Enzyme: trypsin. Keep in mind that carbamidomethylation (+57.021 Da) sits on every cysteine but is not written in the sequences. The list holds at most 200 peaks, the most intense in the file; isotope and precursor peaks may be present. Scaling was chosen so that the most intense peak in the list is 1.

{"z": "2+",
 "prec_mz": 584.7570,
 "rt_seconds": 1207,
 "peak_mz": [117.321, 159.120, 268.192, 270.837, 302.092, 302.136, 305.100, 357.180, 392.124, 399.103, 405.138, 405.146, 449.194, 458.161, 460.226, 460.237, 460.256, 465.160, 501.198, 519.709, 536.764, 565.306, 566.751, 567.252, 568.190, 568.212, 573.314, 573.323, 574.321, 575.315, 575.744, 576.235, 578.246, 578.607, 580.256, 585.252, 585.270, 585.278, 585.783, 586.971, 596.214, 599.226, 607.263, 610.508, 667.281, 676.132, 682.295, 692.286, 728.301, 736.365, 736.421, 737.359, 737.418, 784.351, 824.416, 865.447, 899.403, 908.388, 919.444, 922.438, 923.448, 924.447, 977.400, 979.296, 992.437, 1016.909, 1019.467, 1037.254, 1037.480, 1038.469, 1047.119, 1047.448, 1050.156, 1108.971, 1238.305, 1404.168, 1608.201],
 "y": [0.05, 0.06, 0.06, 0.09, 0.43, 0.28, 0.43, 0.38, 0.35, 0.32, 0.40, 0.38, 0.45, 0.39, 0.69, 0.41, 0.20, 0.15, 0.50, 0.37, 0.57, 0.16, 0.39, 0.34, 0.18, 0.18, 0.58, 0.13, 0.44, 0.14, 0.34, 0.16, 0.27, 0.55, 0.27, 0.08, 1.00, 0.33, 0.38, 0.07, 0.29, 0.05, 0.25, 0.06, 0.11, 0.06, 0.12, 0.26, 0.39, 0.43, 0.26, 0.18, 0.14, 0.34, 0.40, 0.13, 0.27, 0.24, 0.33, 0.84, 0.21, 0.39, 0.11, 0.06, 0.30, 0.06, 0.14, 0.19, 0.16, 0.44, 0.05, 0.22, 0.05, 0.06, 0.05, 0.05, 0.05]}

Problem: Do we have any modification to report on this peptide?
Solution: No, none.

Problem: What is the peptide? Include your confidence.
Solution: MDGEYLGNNR (very high)

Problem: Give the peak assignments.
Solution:
460.226: y_4
465.160: internal DGEY
568.212: a_5
573.314: y_5
574.321: y_5 13C
575.744: parent-H2O(2+)
576.235: parent-NH3(2+)
596.214: b_5
736.365: y_6
922.438: y_8
923.448: y_8 13C
1019.467: y_9-H2O
1037.480: y_9